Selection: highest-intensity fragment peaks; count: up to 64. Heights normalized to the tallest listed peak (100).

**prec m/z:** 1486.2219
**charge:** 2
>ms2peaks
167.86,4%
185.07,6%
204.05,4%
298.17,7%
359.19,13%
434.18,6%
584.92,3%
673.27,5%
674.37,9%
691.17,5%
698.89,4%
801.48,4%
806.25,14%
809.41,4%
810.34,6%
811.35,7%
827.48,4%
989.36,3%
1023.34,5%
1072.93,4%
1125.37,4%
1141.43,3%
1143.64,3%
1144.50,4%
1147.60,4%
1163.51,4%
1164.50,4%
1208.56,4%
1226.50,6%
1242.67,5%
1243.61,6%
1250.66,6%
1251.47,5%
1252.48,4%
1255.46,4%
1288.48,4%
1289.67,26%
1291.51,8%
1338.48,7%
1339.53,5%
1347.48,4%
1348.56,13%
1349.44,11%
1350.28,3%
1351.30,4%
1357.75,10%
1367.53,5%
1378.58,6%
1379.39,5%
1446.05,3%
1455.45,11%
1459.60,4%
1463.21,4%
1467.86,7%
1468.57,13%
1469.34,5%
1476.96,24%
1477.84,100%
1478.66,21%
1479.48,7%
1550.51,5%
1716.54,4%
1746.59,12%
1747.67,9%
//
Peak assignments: 185.07: y1+ +R(+10) | 359.19: y3+ +SS | 806.25: y8+ | 1291.51: y13+ | 1378.58: y14+ +S | 1550.51: y16+ +AT | 1746.59: y18+ +PV | 1072.93: y22++ | 1289.67: y26++ | 1357.75: y27++ +K(+8) | 691.17: b6+ | 827.48: b7+ +K(+8) | 1348.56: y27-H2O++ | 673.27: b6-H2O+ | 674.37: b6-NH3+ | 809.41: b7-H2O+ | 810.34: b7-NH3+ | 1208.56: b11-NH3+ | 1476.96: precursor-H2O++ | 1379.39: y14+ iso1 | 1747.67: y18+ iso1
Leading candidate: QEK(+8)PAEK(+8)PAETPVATSPTATDSTSGDSSR(+10) (confidence 99%)
Formula: C102[13C]18H197N27[15N]8O51
Calculated monoisotopic mass: 2970.4264 Da
Observed mass: 2970.429 Da
Order taken from the database: Q1-E2, P4-E6, P8-T11, P12-V13, A14-T15, P17-D21, S22-D26

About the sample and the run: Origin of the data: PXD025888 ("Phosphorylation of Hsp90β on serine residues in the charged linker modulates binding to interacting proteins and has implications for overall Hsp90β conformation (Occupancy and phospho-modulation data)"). Sample source (organism): Homo sapiens. What were the spectra measured on? Orbitrap Fusion. Fragments were measured at unit resolution, so match them within 0.5 m/z.